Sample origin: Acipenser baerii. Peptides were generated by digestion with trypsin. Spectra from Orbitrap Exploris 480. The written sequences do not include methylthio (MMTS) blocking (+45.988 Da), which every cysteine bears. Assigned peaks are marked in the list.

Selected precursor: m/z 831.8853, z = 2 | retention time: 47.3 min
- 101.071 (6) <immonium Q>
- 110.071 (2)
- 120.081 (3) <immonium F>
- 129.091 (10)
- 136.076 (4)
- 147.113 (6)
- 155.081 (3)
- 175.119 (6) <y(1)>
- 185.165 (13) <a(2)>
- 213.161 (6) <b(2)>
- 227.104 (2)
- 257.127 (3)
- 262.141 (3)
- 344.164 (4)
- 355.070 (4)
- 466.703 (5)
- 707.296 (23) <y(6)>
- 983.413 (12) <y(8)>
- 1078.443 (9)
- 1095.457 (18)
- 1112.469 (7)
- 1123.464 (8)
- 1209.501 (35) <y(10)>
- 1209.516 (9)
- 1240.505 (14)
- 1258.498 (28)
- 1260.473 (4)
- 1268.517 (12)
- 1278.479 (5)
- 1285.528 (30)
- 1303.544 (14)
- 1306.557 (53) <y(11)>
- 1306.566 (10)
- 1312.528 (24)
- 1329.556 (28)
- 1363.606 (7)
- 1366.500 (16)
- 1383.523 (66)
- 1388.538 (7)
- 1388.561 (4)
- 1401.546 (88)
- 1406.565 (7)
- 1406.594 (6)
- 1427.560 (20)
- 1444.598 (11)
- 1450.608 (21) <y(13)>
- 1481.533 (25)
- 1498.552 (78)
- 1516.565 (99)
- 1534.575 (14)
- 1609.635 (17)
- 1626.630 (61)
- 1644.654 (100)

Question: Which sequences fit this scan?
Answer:
#1 VISGPPEFEPQTGCR, probability 99%

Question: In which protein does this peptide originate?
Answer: Neuroblast differentiation-associated protein AHNAK (EOD39_0926, A0A444UJE3, Acipenser ruthenus), residues 29 to 43.